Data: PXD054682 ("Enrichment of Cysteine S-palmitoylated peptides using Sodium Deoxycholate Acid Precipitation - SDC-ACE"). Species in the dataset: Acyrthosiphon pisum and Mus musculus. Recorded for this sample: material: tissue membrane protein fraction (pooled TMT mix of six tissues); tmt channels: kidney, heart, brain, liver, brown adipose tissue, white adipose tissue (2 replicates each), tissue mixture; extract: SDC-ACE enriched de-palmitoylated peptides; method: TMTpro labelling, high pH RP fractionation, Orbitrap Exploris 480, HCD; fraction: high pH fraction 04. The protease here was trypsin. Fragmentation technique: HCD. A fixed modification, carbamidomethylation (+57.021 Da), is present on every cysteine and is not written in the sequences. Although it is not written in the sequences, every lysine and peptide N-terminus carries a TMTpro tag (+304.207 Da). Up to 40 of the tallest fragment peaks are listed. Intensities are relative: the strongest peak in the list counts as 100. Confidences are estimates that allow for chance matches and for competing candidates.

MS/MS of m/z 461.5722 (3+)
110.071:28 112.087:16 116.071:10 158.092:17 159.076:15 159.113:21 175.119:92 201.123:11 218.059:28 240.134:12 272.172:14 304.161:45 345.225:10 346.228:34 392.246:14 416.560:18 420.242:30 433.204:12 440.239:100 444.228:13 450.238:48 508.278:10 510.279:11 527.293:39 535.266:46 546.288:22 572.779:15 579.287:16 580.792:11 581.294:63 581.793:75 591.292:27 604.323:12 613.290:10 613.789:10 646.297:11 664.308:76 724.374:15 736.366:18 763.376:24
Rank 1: DM[Oxidation]NRLEER
ID confidence: 0.99
Modified residues: oxidation on M2
Mass error: +0.2 ppm
Explained intensity: 32%
Bonds covered: 5 of 7
Precursor neutral mass: 1381.695 Da
Stretches of unproven order: M2-R4
Peak identities:
  175.119 y1
  304.161 y2
  433.204 y3
  546.288 y4
  420.242 b1
  158.092 y1-17
  392.246 a1
  440.239 precursor-64^3
  112.087 imm. R-17